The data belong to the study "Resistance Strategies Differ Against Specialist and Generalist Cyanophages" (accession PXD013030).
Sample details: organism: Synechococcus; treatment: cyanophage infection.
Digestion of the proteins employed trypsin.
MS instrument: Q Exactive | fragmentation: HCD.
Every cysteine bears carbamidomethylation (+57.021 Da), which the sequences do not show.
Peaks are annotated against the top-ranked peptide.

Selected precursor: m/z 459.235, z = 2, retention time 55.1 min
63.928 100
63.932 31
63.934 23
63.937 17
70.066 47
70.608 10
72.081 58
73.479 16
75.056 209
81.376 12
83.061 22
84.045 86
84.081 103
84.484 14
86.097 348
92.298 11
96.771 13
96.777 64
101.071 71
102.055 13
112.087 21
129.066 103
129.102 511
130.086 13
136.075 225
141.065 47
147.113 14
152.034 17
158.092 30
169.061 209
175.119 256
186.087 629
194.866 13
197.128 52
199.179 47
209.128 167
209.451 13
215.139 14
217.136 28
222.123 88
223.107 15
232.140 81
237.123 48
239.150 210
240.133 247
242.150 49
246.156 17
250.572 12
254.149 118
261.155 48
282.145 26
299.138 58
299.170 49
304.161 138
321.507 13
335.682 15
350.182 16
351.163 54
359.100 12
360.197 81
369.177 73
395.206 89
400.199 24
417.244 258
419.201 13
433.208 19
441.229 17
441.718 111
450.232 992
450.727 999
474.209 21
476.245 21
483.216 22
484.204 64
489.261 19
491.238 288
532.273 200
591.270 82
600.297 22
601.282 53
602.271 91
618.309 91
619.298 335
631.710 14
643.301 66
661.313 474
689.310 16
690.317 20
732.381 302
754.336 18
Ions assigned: 175.119 -> y1+, 232.140 -> y2+, 360.197 -> y3+, 491.238 -> y4+, 619.298 -> y5+, 732.381 -> y6+, 186.087 -> b2+, 299.170 -> b3+, 474.209 -> y4-NH3+, 602.271 -> y5-NH3+, 169.061 -> b2-NH3+, 282.145 -> b3-NH3+, 158.092 -> a2+, 450.232 -> precursor-H2O++, 242.150 -> int. QI, 84.045 -> imm Q-NH3, 86.097 -> imm L/I, 101.071 -> imm Q, 112.087 -> imm R-NH3
Proposed sequence: GQIQMQGR
Confidence: 0.99
Calculated mass: 916.4549 Da; Intensity explained: 40%; Bond coverage: 6 of 7; Neutral mass: 916.455 Da; Termini: one end was not made by the enzyme; Order not shown by the fragments: G1-Q2